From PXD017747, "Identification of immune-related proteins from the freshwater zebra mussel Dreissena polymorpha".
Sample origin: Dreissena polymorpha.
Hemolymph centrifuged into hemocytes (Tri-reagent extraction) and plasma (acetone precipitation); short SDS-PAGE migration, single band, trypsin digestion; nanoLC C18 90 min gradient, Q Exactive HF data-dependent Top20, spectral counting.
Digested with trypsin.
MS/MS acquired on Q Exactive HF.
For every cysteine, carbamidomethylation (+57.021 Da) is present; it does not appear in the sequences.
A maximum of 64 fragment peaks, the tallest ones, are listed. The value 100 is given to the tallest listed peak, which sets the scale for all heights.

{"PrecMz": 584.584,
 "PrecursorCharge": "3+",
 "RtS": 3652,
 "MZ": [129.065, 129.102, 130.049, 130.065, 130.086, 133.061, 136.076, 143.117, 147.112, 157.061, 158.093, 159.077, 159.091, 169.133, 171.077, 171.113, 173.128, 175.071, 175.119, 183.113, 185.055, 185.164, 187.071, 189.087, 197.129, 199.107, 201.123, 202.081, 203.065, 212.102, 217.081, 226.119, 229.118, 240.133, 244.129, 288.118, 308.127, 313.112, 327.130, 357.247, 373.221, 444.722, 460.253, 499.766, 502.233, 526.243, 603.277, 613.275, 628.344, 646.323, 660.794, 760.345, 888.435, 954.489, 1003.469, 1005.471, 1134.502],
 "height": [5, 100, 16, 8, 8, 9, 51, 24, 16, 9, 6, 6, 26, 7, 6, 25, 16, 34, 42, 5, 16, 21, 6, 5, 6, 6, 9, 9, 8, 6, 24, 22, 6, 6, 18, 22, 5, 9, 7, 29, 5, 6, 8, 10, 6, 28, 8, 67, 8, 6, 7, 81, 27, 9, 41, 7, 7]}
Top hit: DSQTDAMDKFSGYMR
Probability: 99%
Runners-up: nothing close
Calculated mass: 1750.7291 Da
Matched intensity: 53%
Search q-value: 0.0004
Measured neutral mass: 1750.730 Da
What each peak is:
ion	m/z
Y immonium	136.076
y1-NH3	158.093
int(DA-CO)	159.077
a2	175.071
y1	175.119
b2-H2O	185.055
int(DA)	187.071
int(TD-CO)	189.087
b2	203.065
int(TD)	217.081
int(DK)	244.129
int(TDA)	288.118
b3-H2O	313.112
y7 2+	444.722
y8 2+	502.233
y4	526.243
y10 2+	603.277
y5	613.275
y11 2+	660.794
y6	760.345
y7	888.435
y8	1003.469
y9	1134.502